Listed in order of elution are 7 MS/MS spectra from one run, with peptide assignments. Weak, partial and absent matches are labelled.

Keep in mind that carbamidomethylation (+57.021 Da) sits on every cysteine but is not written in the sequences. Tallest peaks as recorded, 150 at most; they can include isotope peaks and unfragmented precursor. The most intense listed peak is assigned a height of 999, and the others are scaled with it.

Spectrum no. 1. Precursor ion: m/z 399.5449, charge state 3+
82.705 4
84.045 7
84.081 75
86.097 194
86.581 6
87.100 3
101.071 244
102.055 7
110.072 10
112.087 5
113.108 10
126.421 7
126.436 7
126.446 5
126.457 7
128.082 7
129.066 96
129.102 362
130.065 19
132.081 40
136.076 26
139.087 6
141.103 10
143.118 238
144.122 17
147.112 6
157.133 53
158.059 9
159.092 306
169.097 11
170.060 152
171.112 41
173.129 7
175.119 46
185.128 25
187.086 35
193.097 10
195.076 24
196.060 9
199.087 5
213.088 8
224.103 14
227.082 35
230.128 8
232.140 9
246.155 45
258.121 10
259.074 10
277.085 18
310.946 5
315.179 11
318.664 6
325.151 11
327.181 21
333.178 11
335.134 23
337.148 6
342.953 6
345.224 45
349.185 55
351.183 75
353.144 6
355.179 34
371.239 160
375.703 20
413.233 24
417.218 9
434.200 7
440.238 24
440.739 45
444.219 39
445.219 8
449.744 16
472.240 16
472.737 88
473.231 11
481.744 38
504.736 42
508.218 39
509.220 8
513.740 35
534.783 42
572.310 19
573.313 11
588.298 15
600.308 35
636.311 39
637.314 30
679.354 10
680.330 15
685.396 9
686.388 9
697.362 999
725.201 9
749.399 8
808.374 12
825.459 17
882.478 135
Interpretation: GAWGKPN[-17.0265]GTVAR 0.70
Labelled peaks: 84.081 (Imm-K-NH3), 101.071 (a2+), 112.087 (Imm-R-NH3), 129.066 (b2+), 143.118 (internal VA-CO), 144.122 (internal VA-CO isotope), 159.092 (Imm-W), 171.112 (internal VA), 175.119 (y1+), 195.076 (internal PN[-17.0265]), 230.128 (internal AW-CO), 246.155 (y2+), 258.121 (internal AW), 345.224 (y3+), 349.185 (y7++), 353.144 (internal PN[-17.0265]GT), 413.233 (y8++), 534.783 (y10++), 600.308 (y6+), 679.354 (y7-H2O+), 680.330 (y7-NH3+), 697.362 (y7+), 825.459 (y8+), 882.478 (y9+)

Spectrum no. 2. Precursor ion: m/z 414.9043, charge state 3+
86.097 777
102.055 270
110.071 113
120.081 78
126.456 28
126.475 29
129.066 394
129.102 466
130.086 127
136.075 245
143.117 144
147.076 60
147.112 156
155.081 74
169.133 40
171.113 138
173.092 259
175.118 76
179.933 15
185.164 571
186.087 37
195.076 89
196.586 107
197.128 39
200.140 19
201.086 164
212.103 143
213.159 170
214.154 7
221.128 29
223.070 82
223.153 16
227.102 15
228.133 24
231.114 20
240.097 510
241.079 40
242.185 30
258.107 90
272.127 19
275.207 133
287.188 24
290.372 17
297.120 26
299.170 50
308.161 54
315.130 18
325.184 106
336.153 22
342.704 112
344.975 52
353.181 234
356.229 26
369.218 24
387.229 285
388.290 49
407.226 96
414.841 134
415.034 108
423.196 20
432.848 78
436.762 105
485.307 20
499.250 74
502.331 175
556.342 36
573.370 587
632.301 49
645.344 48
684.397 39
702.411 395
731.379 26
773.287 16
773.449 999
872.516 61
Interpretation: EQLVAEANLKK 0.90
Elemental formula: C54H95N15O18
Mass error: -5.5 ppm
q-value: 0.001
Taxon: Sordaria macrospora
Cleavage: one end was not made by the enzyme
Stretches of unproven order: E1-Q2
Labelled peaks: 86.097 (Imm-L/I), 102.055 (a1+), 129.102 (y1-H2O+), 130.086 (y1-NH3+), 143.117 (internal VA-CO), 147.112 (y1+), 171.113 (internal VA), 173.092 (internal AE-CO), 185.164 (internal LV-CO), 186.087 (internal AN), 200.140 (internal NL-CO), 201.086 (internal AE), 213.159 (internal LV), 228.133 (internal NL), 240.097 (b2-H2O+), 241.079 (b2-NH3+), 242.185 (internal LK), 258.107 (b2+), 275.207 (y2+), 287.188 (y5++), 297.120 (internal EAN-H2O), 299.170 (internal ANL), 315.130 (internal EAN), 342.704 (y6-H2O++), 353.181 (b3-H2O+), 356.229 (internal NLK), 387.229 (y7++), 388.290 (y3+), 436.762 (y8++), 485.307 (y4-NH3+), 502.331 (y4+), 556.342 (y5-NH3+), 573.370 (y5+), 684.397 (y6-H2O+), 702.411 (y6+), 773.449 (y7+), 872.516 (y8+)

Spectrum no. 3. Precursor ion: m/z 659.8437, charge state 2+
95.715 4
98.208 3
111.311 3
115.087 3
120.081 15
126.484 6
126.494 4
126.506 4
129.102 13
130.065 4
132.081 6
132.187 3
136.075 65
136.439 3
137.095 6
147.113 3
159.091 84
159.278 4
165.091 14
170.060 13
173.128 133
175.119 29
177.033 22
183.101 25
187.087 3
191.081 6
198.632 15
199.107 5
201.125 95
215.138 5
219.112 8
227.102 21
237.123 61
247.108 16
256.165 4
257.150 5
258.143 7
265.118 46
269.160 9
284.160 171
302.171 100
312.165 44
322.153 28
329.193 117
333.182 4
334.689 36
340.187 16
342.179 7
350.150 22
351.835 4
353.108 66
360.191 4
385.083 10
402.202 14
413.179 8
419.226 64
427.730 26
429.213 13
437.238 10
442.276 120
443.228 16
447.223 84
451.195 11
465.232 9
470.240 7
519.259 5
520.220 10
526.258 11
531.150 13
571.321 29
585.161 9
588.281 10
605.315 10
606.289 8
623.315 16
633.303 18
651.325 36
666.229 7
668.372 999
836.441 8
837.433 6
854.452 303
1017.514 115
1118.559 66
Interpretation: SLTYWPEIPGR 0.99
Elemental formula: C62H91N15O17
Mass error: +0.8 ppm
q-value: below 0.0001
Taxon: Sordaria macrospora
Cleavage: one end was not made by the enzyme
Stretches of unproven order: S1-L2, P9-G10
Labelled peaks: 136.075 (Imm-Y), 159.091 (Imm-W), 173.128 (a2+), 175.119 (y1+), 199.107 (internal PE-CO), 201.125 (b2+), 215.138 (internal LT), 227.102 (internal PE), 237.123 (internal TY-CO), 247.108 (internal TY-H2O), 265.118 (internal TY), 284.160 (b3-H2O+), 302.171 (b3+), 312.165 (y3-NH3+), 322.153 (internal YW-CO), 329.193 (y3+), 334.689 (y6++), 340.187 (internal PEI), 350.150 (internal YW), 413.179 (internal WPE), 427.730 (y7++), 437.238 (a4+), 442.276 (y4+), 447.223 (b4-H2O+), 451.195 (internal TYW), 465.232 (b4+), 571.321 (y5+), 633.303 (b5-H2O+), 668.372 (y6+), 836.441 (y7-H2O+), 837.433 (y7-NH3+), 854.452 (y7+), 1017.514 (y8+), 1118.559 (y9+)

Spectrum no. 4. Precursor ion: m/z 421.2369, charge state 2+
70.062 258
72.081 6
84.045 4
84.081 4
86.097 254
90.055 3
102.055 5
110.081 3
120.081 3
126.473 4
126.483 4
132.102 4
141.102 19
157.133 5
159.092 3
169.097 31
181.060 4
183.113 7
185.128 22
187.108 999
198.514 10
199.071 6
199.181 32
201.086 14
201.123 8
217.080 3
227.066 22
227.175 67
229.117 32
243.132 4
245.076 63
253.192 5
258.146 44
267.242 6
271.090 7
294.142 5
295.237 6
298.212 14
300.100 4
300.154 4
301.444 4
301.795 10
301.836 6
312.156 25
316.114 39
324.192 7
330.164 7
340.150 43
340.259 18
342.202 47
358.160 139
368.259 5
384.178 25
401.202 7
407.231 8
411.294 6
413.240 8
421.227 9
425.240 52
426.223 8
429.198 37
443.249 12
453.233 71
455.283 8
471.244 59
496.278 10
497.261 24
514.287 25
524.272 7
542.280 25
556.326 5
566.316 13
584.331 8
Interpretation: EDLLLAPA 0.99
Elemental formula: C38H64N8O13
Mass error: -0.0 ppm
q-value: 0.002
Taxon: Sordaria macrospora
Cleavage: one end was not made by the enzyme
Stretches of unproven order: E1-D2
Labelled peaks: 84.045 (Imm-E-H2O), 86.097 (Imm-L/I), 90.055 (y1+), 102.055 (a1+), 157.133 (internal LA-CO), 169.097 (y2-H2O+), 185.128 (internal LA), 187.108 (y2+), 199.181 (internal LL-CO), 201.123 (internal DL-CO), 217.080 (a2+), 227.066 (b2-H2O+), 227.175 (internal LL), 229.117 (internal DL), 245.076 (b2+), 258.146 (y3+), 298.212 (internal LLA), 330.164 (a3+), 340.150 (b3-H2O+), 340.259 (internal LLL), 342.202 (internal DLL), 358.160 (b3+), 411.294 (internal LLLA), 443.249 (a4+), 453.233 (b4-H2O+), 455.283 (internal DLLL), 471.244 (b4+), 566.316 (b5-H2O+), 584.331 (b5+)

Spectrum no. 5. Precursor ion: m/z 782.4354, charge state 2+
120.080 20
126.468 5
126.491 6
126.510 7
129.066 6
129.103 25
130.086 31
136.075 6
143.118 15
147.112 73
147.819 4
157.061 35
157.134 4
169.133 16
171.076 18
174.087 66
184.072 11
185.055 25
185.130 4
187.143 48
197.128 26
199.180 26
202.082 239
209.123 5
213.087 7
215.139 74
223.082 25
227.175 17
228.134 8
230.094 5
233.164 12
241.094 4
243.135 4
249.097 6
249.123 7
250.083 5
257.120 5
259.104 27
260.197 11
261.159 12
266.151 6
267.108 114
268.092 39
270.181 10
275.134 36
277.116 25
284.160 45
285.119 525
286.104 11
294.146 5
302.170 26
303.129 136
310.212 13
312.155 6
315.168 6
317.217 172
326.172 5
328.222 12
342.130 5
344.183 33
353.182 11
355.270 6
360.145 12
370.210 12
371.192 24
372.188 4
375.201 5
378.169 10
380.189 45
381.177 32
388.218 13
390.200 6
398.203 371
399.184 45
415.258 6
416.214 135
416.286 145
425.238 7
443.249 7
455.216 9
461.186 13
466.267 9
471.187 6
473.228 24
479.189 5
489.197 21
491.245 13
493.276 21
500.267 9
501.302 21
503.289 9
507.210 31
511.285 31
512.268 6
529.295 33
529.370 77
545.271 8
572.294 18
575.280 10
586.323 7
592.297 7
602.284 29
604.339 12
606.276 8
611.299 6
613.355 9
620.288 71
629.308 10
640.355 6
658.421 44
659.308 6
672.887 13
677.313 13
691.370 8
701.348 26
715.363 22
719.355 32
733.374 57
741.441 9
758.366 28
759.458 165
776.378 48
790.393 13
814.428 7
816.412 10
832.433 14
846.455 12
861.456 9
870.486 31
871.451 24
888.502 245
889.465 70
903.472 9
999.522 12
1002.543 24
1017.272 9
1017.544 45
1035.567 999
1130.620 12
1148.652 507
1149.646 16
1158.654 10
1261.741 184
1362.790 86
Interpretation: NSTLIFETELVGIK 0.99
Elemental formula: C71H118N16O23
Mass error: +0.4 ppm
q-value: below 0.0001
Taxon: Sordaria macrospora
Cleavage: one end was not made by the enzyme
Stretches of unproven order: N1-S2
Labelled peaks: 120.080 (Imm-F), 129.103 (y1-H2O+), 130.086 (y1-NH3+), 147.112 (y1+), 174.087 (a2+), 184.072 (b2-H2O+), 185.055 (b2-NH3+), 187.143 (internal TL-CO), 197.128 (internal TL-H2O), 199.180 (internal LI-CO), 202.082 (b2+), 215.139 (internal TL), 227.175 (internal LI), 233.164 (internal IF-CO), 243.135 (internal EL), 249.123 (internal FE-CO), 260.197 (y2+), 261.159 (internal IF), 270.181 (internal LVG), 275.134 (a3+), 277.116 (internal FE), 284.160 (internal STL-H2O), 285.119 (b3-H2O+), 286.104 (b3-NH3+), 302.170 (internal STL), 303.129 (b3+), 310.212 (internal TLI-H2O), 317.217 (y3+), 326.172 (internal TEL-H2O), 328.222 (internal TLI), 344.183 (internal TEL), 378.169 (internal FET), 388.218 (a4+), 390.200 (internal IFE), 398.203 (b4-H2O+), 399.184 (b4-NH3+), 416.214 (b4+), 416.286 (y4+), 443.249 (internal TELV), 501.302 (a5+), 503.289 (internal LIFE), 507.210 (internal FETE), 511.285 (b5-H2O+), 512.268 (b5-NH3+), 529.295 (b5+), 529.370 (y5+), 658.421 (y6+), 672.887 (y12-H2O++), 741.441 (y7-H2O+), 759.458 (y7+), 870.486 (y8-H2O+), 888.502 (y8+), 1035.567 (y9+), 1148.652 (y10+), 1149.646 (y10+ isotope), 1261.741 (y11+), 1362.790 (y12+)

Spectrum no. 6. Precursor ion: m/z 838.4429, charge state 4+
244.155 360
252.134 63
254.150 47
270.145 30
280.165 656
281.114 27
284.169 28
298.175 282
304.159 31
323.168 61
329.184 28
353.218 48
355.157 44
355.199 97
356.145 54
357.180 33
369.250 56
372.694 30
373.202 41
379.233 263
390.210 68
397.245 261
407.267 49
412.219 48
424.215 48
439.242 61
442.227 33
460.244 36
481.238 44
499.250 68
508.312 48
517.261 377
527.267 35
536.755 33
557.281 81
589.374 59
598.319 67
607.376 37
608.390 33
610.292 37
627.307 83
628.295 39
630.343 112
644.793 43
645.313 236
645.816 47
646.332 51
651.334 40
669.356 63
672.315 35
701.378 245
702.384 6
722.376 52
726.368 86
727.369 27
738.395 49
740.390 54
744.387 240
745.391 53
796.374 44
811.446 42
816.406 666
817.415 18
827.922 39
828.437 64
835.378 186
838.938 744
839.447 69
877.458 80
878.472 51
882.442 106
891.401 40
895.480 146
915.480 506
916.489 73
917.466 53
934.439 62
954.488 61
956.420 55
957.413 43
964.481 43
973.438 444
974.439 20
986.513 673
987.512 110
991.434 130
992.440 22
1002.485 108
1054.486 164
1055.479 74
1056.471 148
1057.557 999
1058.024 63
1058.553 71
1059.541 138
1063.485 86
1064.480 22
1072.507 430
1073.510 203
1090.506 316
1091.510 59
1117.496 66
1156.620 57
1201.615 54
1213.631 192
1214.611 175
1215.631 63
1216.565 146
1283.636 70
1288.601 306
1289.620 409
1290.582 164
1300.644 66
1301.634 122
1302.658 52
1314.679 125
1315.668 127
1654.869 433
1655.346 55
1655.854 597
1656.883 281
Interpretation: VTAGTTNVCSVPIPVTVPATATGVAAVDALGSEPK 0.99
Elemental formula: C145H244N38O50S
Mass error: -0.4 ppm
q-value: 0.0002
Taxon: Sordaria macrospora
Cleavage: one end was not made by the enzyme
Stretches of unproven order: V1-G4, T5-N7, C9-S10, P12-I13, P14-T16, P18-A21, E33-K35
Labelled peaks: 252.134 (internal PAT-H2O), 254.150 (b3-H2O+), 270.145 (internal PAT), 280.165 (internal PVT-H2O), 298.175 (internal PVT), 329.184 (b4+), 355.199 (y3-H2O+), 373.202 (y3+), 397.245 (internal SVPI), 412.219 (b5-H2O+), 442.227 (y4-H2O+), 460.244 (y4+), 499.250 (y5-H2O+), 508.312 (internal PIPVT), 517.261 (y5+), 598.319 (y13-H2O++), 607.376 (internal PIPVTV), 627.307 (b7-H2O+), 628.295 (b7-NH3+), 630.343 (y6+), 645.313 (b7+), 701.378 (y7+), 702.384 (y7+ isotope), 726.368 (b8-H2O+), 727.369 (b8-H2O+ isotope), 744.387 (b8+), 745.391 (b8+ isotope), 816.406 (y8+), 817.415 (y8+ isotope), 827.922 (y18++), 877.458 (y19++), 915.480 (y9+), 916.489 (y9+ isotope), 973.438 (b10-H2O+), 974.439 (b10-H2O+ isotope), 986.513 (y10+), 987.512 (y10+ isotope), 991.434 (b10+), 992.440 (b10+ isotope), 1057.557 (y11+), 1058.553 (y11+ isotope), 1072.507 (b11-H2O+), 1073.510 (b11-H2O+ isotope), 1090.506 (b11+), 1091.510 (b11+ isotope), 1156.620 (y12+), 1213.631 (y13+), 1215.631 (y26-NH3++), 1283.636 (b13-NH3+), 1300.644 (b13+), 1314.679 (y14+), 1654.869 (y18+)

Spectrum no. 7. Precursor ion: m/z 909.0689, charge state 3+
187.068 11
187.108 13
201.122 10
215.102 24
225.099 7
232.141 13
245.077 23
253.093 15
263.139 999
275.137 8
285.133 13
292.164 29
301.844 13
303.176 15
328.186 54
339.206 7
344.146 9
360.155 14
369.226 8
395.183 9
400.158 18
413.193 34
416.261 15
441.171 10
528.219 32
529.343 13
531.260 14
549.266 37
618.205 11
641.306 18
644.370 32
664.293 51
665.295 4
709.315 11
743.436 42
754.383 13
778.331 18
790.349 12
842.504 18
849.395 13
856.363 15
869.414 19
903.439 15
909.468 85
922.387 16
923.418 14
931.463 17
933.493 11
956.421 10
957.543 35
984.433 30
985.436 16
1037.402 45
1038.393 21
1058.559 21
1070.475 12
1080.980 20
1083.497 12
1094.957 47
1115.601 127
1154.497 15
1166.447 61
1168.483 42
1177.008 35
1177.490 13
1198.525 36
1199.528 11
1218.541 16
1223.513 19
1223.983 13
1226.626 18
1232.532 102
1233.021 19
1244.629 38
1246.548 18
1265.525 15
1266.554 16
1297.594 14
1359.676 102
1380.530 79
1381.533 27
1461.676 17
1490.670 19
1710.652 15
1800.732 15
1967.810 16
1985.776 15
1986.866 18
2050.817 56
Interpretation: DAYKADNGSDEVDVDDLLDHFQPF 0.99
Elemental formula: C119H169N29O45
Mass error: +0.8 ppm
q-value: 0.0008
Taxon: Sordaria macrospora
Cleavage: one end was not made by the enzyme
Stretches of unproven order: D1-A2, Y3-A5, G8-S9, D15-L17, D19-Q22, P23-F24
Labelled peaks: 187.068 (b2+), 187.108 (internal VD-CO), 215.102 (internal VD), 225.099 (internal DH-CO), 245.077 (internal DE), 253.093 (internal DH), 263.139 (y2+), 275.137 (b5++), 285.133 (internal HF), 292.164 (internal YK), 344.146 (internal DEV), 400.158 (internal DHF), 413.193 (internal HFQ), 528.219 (internal DHFQ), 531.260 (b5-H2O+), 549.266 (b5+), 664.293 (b6+), 665.295 (b6+ isotope), 778.331 (b7+), 790.349 (y6+), 903.439 (y7+), 922.387 (b9+), 1037.402 (b10+), 1166.447 (b11+), 1223.513 (b22-NH3++), 1246.548 (y10+), 1265.525 (b12+), 1380.530 (b13+), 1381.533 (b13+ isotope)

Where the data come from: Sample from Sordaria macrospora. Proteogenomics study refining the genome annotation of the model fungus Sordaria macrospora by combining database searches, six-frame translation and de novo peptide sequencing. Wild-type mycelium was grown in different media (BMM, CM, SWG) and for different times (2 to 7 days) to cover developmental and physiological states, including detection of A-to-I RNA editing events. Sample conditions: strain: R19027 (wild type); genotype: wild type; genome: PRJNA391581; material: mycelium; time: 7 days; medium: BMM liquid medium; method: trypsin digestion, pH 8. Digest: trypsin.